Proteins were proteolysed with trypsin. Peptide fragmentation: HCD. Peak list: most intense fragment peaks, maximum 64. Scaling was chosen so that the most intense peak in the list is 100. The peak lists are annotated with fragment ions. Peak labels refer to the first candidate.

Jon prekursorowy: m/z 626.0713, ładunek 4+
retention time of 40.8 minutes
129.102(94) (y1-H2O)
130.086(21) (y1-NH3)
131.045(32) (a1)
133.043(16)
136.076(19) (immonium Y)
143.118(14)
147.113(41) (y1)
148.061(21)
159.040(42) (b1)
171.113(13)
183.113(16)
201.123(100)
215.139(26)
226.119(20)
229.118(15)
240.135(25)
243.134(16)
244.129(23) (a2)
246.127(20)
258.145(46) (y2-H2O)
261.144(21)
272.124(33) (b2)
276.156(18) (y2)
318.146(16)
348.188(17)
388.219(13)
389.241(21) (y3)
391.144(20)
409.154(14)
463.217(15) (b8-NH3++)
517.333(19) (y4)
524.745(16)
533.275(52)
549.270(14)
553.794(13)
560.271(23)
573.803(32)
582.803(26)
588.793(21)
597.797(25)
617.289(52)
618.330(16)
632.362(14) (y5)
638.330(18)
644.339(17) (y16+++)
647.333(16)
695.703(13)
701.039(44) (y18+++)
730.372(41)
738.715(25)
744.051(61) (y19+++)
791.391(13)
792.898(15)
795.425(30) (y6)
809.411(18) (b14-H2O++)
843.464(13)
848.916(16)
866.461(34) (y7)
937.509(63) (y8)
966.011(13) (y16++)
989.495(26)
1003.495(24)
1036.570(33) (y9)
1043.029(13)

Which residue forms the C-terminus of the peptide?
K, lysine.

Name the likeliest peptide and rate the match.
[Carbamyl]-DLEGLSQRHEEKVAAYDKLEK
Assignment confidence: confident, 99%
Alternative assignments: none close

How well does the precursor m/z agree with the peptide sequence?
Computed m/z 626.0712, giving +0.1 ppm error.

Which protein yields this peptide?
Myosin-9 (MYH9, P35579), residues 1393 to 1413.

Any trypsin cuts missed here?
3 missed: after R8, K12 and K18.